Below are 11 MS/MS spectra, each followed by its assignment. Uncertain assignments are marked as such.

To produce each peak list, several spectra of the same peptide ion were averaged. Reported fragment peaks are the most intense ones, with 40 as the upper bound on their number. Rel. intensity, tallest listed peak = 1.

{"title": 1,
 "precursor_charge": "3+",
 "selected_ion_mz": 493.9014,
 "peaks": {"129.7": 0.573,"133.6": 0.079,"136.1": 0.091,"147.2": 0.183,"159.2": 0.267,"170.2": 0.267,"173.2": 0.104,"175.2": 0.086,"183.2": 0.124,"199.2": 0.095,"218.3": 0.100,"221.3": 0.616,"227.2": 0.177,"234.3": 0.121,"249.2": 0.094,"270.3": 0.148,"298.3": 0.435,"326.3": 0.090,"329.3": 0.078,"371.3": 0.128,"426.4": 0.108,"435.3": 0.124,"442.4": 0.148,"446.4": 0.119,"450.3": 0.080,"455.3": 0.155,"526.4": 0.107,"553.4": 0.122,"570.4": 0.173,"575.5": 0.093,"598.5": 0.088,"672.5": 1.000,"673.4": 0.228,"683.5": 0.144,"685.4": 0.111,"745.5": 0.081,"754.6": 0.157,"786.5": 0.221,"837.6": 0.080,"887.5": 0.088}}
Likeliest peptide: TFNSEM[+15.9949]ALQAHSK
Confidence: very strong, 99%
Ions assigned: 147.2 -> y1+, 221.3 -> a2+, 234.3 -> y2+, 249.2 -> b2+, 371.3 -> y3+, 442.4 -> y4+, 450.3 -> b4+, 553.4 -> y5-NH3+, 570.4 -> y5+, 683.5 -> y6+, 754.6 -> y7+

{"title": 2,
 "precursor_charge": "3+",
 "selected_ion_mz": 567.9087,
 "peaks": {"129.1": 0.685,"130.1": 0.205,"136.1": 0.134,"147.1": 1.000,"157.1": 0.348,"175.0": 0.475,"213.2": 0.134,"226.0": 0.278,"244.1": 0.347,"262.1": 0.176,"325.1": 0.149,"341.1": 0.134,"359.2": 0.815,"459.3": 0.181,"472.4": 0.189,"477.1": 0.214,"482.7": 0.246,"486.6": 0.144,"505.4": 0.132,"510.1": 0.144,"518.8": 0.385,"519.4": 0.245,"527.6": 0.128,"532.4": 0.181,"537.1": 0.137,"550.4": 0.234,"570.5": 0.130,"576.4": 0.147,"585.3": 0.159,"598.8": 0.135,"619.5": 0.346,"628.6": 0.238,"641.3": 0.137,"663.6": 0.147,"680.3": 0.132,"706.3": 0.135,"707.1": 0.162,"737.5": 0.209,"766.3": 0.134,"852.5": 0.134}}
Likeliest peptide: SSSSS[+79.9663]SFTNHQLPDK
Confidence: weak, 40%
Other contenders: SSSSSS[+79.9663]FTNHQLPDK (very weak, 20%); SSSS[+79.9663]SSFTNHQLPDK (very weak, 15%); SSS[+79.9663]SSSFTNHQLPDK (very weak, 10%)
These differ only in where the modification sits.
Ions assigned, taking the likeliest candidate: 129.1 -> y1-H2O+, 147.1 -> y1+, 157.1 -> b2-H2O+, 175.0 -> b2+, 244.1 -> b3-H2O+ or y2-H2O+, 262.1 -> y2+ or b3+, 359.2 -> y3+, 472.4 -> y4+, 510.1 -> y13+++, 550.4 -> y9++, 737.5 -> y6+

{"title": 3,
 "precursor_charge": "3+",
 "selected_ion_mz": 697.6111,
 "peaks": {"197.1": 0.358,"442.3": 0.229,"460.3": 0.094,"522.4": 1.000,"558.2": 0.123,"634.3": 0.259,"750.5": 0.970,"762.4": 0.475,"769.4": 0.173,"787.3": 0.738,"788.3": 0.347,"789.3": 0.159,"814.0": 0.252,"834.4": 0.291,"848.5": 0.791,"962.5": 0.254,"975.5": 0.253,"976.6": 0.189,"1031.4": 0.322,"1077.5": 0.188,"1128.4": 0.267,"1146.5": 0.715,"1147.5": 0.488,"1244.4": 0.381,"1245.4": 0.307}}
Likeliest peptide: RTDS[+79.9663]DDDEDDPVESFLR
Confidence: moderate, 65%
Other contenders: RT[+79.9663]DSDDDEDDPVESFLR (very weak, 25%)
These differ only in where the modification sits.
Ions assigned, taking the likeliest candidate: 442.3 -> b4-H3PO4+, 522.4 -> y4+, 750.5 -> y6+, 787.3 -> b7-H3PO4+, 788.3 -> b7-H3PO4+ isotope, 962.5 -> y8+, 1031.4 -> b9-H3PO4+, 1077.5 -> y9+, 1146.5 -> b10-H3PO4+, 1147.5 -> b10-H3PO4+ isotope, 1244.4 -> b10+, 1245.4 -> b10+ isotope

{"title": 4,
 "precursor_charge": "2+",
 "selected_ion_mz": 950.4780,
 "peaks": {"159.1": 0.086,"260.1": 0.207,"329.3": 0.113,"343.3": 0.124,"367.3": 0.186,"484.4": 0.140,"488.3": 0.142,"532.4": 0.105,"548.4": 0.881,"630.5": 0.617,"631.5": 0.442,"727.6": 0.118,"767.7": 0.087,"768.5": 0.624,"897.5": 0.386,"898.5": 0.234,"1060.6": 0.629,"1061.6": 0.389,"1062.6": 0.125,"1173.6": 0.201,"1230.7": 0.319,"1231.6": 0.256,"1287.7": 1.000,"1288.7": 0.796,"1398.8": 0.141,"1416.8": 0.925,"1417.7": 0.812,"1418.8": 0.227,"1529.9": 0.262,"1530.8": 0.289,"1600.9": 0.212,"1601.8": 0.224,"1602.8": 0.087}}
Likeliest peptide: TVVAIEGGLYEGYPEFR
Confidence: very strong, 99%
Ions assigned: 343.3 -> a4+, 484.4 -> b5+, 548.4 -> y4+, 727.6 -> b8+, 768.5 -> y6+, 897.5 -> y7+, 898.5 -> y7+ isotope, 1060.6 -> y8+, 1061.6 -> y8+ isotope, 1173.6 -> y9+, 1230.7 -> y10+, 1231.6 -> y10+ isotope, 1287.7 -> y11+, 1288.7 -> y11+ isotope, 1398.8 -> y12-H2O+, 1416.8 -> y12+, 1417.7 -> y12+ isotope, 1529.9 -> y13+, 1530.8 -> y13+ isotope, 1600.9 -> y14+, 1601.8 -> y14+ isotope

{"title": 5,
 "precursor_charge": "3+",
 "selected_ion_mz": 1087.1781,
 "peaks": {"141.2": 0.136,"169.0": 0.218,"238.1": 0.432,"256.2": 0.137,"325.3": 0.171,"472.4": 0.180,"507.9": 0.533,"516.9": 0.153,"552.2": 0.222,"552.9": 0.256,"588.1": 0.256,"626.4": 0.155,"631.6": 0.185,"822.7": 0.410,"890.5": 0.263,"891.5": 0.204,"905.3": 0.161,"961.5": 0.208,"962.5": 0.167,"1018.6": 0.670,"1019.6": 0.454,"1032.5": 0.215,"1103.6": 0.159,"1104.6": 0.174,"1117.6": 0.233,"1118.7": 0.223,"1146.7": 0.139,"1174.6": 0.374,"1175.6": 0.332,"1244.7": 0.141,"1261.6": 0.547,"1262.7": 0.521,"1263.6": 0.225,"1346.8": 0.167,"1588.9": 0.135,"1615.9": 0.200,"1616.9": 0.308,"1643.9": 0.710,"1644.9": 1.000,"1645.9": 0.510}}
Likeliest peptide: RGEEETSATAAASPASVPAETQ[+0.9840]VGAGEELASER
Confidence: strong, 90%
Ions assigned: 325.3 -> b3-H2O+, 472.4 -> b4+, 516.9 -> b10++, 552.2 -> b11++, 588.1 -> b12++, 631.6 -> b13++, 822.7 -> y16++, 890.5 -> y8+, 961.5 -> y9+ or b9+, 1018.6 -> y10+, 1019.6 -> y10+ isotope, 1032.5 -> b10+, 1103.6 -> b11+, 1117.6 -> y11+, 1146.7 -> a12+, 1174.6 -> b12+, 1175.6 -> b12+ isotope, 1261.6 -> b13+, 1262.7 -> b13+ isotope, 1615.9 -> b17+, 1644.9 -> y16+, 1645.9 -> y16+ isotope

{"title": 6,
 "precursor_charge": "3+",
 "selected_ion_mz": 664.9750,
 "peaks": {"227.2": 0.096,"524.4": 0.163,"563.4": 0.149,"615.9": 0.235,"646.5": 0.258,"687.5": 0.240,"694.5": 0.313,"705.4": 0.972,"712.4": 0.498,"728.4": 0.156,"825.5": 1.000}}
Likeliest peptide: SEASHVTLSSSSDVSQSER
Confidence: weak, 60%
Other contenders: another sequence or form (weak, 40%)
Ions assigned: 563.4 -> y16-H2O+++, 687.5 -> y6-H2O+, 694.5 -> b14++, 705.4 -> y6+, 712.4 -> b7+, 825.5 -> b8+

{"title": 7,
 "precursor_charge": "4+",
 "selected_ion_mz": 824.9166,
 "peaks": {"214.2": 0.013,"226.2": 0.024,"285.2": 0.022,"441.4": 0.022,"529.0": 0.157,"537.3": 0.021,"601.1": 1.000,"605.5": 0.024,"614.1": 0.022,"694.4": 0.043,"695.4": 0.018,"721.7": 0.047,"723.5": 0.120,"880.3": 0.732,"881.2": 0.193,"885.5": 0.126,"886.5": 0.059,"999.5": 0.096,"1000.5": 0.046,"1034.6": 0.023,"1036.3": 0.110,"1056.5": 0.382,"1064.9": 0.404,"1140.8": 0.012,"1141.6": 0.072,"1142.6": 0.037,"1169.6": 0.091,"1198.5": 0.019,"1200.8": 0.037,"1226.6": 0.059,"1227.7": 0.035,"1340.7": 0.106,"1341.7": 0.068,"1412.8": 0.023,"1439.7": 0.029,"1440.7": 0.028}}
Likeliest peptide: RESYWYNGIGNVVTVDQDPNTRYPVVVR
Confidence: strong, 90%
Ions assigned: 285.2 -> y5++, 529.0 -> b8++, 601.1 -> y10++, 694.4 -> a5+, 880.3 -> y15++, 885.5 -> b6+, 886.5 -> b6+ isotope, 999.5 -> b7+, 1000.5 -> b7+ isotope, 1036.3 -> y18++, 1056.5 -> b8+, 1064.9 -> y19++, 1141.6 -> a9+, 1169.6 -> b9+, 1200.8 -> y10+, 1226.6 -> b10+, 1227.7 -> b10+ isotope, 1340.7 -> b11+, 1341.7 -> b11+ isotope, 1439.7 -> b12+, 1440.7 -> b12+ isotope

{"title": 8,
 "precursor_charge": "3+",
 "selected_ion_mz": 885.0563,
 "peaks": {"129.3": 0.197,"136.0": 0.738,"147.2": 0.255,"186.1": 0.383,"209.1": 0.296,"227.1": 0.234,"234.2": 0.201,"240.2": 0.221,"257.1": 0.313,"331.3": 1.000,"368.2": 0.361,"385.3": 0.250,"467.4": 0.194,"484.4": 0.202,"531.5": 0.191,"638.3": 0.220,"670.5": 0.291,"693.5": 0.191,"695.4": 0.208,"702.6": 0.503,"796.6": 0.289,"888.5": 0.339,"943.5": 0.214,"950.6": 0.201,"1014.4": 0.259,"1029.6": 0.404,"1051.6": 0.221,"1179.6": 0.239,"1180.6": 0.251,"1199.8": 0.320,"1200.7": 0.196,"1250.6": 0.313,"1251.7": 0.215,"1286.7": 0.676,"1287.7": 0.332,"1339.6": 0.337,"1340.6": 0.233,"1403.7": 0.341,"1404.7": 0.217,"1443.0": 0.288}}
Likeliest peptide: STHTLGSFGYQAPEYAM[+15.9949]TGQM[+15.9949]TDK
Confidence: strong, 90%
Ions assigned: 136.0 -> Y immonium, 147.2 -> y1+, 638.3 -> y5+, 693.5 -> y12-H2O++, 695.4 -> y6+, 702.6 -> y12++, 796.6 -> y7+, 888.5 -> b9+, 943.5 -> y8+, 1014.4 -> y9+, 1051.6 -> b10+, 1179.6 -> b11+, 1250.6 -> b12+, 1251.7 -> b12+ isotope, 1403.7 -> y12+, 1404.7 -> y12+ isotope

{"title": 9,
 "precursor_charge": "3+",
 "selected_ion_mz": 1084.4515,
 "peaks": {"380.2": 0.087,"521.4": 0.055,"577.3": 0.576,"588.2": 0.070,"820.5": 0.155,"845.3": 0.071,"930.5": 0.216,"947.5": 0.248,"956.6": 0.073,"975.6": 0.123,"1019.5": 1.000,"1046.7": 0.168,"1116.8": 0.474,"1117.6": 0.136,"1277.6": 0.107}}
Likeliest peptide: SRDDTGTN[+0.9840]TAPAGGNSPMDEDDVQEIGDEEK
Confidence: very weak, 25%
Other contenders: SRDDTGTNTAPAGGN[+0.9840]SPMDEDDVQEIGDEEK (very weak, 25%); SRDDTGTNTAPAGGNSPMDEDDVQ[+0.9840]EIGDEEK (very weak, 5%); another sequence or form (weak, 45%)
These differ only in where the modification sits.
Ions assigned, taking the likeliest candidate: 577.3 -> y5+, 820.5 -> a8+, 930.5 -> y8-NH3+, 947.5 -> y8+, 975.6 -> y17++, 1046.7 -> y9+, 1116.8 -> y21++

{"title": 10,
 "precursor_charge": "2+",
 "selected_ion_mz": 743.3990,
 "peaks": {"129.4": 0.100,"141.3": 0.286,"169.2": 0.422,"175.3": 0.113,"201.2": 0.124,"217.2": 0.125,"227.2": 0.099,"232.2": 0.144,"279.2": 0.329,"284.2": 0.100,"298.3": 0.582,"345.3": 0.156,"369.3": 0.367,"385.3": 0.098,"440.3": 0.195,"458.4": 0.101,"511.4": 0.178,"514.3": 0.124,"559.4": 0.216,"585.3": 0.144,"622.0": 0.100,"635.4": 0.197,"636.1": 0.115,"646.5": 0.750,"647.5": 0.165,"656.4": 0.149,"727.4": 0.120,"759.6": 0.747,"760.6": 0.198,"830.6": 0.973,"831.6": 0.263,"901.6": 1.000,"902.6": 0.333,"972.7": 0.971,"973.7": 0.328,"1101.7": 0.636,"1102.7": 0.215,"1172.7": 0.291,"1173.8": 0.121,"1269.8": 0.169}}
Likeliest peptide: TDPAEAAALSTILGR
Confidence: very strong, 99%
Ions assigned: 175.3 -> y1+, 217.2 -> b2+, 232.2 -> y2+, 345.3 -> y3+, 385.3 -> b4+, 440.3 -> y4-H2O+, 458.4 -> y4+, 514.3 -> b5+, 559.4 -> y5+, 585.3 -> b6+, 635.4 -> y13++, 646.5 -> y6+, 647.5 -> y6+ isotope, 656.4 -> b7+, 727.4 -> b8+, 759.6 -> y7+, 760.6 -> y7+ isotope, 830.6 -> y8+, 831.6 -> y8+ isotope, 901.6 -> y9+, 902.6 -> y9+ isotope, 972.7 -> y10+, 973.7 -> y10+ isotope, 1101.7 -> y11+, 1102.7 -> y11+ isotope, 1172.7 -> y12+, 1173.8 -> y12+ isotope, 1269.8 -> y13+

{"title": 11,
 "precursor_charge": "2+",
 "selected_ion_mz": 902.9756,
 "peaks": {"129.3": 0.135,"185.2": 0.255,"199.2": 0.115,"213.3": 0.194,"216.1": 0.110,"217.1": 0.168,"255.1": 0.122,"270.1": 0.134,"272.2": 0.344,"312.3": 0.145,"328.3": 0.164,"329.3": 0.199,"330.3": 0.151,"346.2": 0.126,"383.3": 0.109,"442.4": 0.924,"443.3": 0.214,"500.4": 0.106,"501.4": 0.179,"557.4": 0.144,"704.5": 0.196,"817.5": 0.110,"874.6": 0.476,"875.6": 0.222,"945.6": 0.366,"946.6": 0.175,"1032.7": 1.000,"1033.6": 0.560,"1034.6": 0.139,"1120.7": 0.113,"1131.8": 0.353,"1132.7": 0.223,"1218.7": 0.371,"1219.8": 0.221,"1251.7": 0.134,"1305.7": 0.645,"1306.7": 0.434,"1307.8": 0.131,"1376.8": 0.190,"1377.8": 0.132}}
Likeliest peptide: VLDTASSVSAGLFDGLPR
Confidence: very strong, 99%
Ions assigned: 185.2 -> a2+, 213.3 -> b2+, 255.1 -> y2-NH3+, 272.2 -> y2+, 328.3 -> b3+, 442.4 -> y4+, 443.3 -> y4+ isotope, 500.4 -> b5+, 557.4 -> y5+, 704.5 -> y6+, 817.5 -> y7+, 874.6 -> y8+, 875.6 -> y8+ isotope, 945.6 -> y9+, 946.6 -> y9+ isotope, 1032.7 -> y10+, 1033.6 -> y10+ isotope, 1131.8 -> y11+, 1132.7 -> y11+ isotope, 1218.7 -> y12+, 1219.8 -> y12+ isotope, 1305.7 -> y13+, 1306.7 -> y13+ isotope, 1376.8 -> y14+, 1377.8 -> y14+ isotope

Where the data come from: Origin (species): Zea mays. Fragmentation: HCD. The fragment scans are low resolution (about ±0.5 m/z).